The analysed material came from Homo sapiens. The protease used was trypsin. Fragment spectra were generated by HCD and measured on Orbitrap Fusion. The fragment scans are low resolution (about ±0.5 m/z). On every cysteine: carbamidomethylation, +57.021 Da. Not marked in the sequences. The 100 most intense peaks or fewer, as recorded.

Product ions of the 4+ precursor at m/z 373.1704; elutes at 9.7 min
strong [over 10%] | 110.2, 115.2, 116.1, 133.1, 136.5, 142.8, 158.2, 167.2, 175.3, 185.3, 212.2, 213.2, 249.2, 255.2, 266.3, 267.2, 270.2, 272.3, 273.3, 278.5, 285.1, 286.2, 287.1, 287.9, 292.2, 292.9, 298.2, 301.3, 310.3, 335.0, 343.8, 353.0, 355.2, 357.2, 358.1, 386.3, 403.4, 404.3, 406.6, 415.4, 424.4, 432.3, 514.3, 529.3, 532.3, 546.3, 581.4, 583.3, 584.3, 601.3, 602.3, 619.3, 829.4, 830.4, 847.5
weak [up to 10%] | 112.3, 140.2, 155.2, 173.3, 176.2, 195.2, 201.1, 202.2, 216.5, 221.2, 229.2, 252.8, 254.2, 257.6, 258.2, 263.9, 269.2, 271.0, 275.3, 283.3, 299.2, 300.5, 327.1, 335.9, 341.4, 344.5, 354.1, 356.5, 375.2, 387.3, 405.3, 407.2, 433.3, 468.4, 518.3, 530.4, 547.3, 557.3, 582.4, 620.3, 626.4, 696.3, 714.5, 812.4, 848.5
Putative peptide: EHHQSLDPNCPR, 0.99
Modified residues: only the fixed ones | Precursor error: -0.2 ppm | Bonds covered: 8 of 11 | Organism: Homo sapiens | Observed mass: 1488.652 Da
Interpreted peaks: y1 (175.3), y2 (272.3), y3 (432.3), y4 (546.3), b3 (404.3), b4 (532.3), b5 (619.3), b5^2 (310.3), b7 (847.5), b7^2 (424.4), y1-NH3 (158.2), y2-H2O (254.2), y2-NH3 (255.2), y4-NH3 (529.3), y5-NH3 (626.4), b2-H2O (249.2), b3-H2O (386.3), b4-H2O (514.3), b7-H2O (829.4), b7-H2O^2 (415.4), imm. H (110.2), b3-H2O M+1 (387.3), b3 M+1 (405.3), y3 M+1 (433.3), y4-NH3 M+1 (530.4), y4 M+1 (547.3), b5 M+1 (620.3), b7 M+1 (848.5)